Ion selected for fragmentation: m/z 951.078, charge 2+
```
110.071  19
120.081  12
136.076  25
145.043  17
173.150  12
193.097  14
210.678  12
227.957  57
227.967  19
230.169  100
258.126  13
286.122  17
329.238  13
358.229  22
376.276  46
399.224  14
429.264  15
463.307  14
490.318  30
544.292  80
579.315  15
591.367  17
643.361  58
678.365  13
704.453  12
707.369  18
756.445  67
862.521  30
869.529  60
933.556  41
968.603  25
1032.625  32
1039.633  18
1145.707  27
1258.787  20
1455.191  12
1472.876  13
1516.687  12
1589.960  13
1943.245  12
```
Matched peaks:
376.276,y1 +K[TMT6plex]
490.318,y2 +N
591.367,y3 +T
704.453,y4 +L
862.521,y6 +GT
933.556,y7 +A
1032.625,y8 +V
1145.707,y9 +I
1258.787,y10 +I
1472.876,y12 +DV
358.229,b1 +[TMT6plex]-Q
429.264,b2 +A
544.292,b3 +D
643.361,b4 +V
756.445,b5 +I
869.529,b6 +I
968.603,b7 +V
1039.633,b8 +A
399.224,int ADVI
230.169,tag ion
Top hit: [TMT6plex]-QADVIIVAGTLTNK[TMT6plex] [0.70]; [TMT6plex]-QADVLIVAGTLTNK[TMT6plex] [0.30]
Observed mass: 1900.141 Da

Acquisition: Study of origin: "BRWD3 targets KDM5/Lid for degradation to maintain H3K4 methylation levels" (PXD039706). Sample: Drosophila melanogaster. 18-24 h embryos lysed in NP40 buffer; anti-HA magnetic bead IP; methanol/chloroform precipitation, trypsin digestion, TMT10plex labelling, pooled; MudPIT (C18/SCX) nanoLC-MS/MS with data-dependent HCD on Orbitrap. Enzyme used for proteolysis: trypsin. The instrument was Orbitrap Fusion, and the fragmentation method was HCD.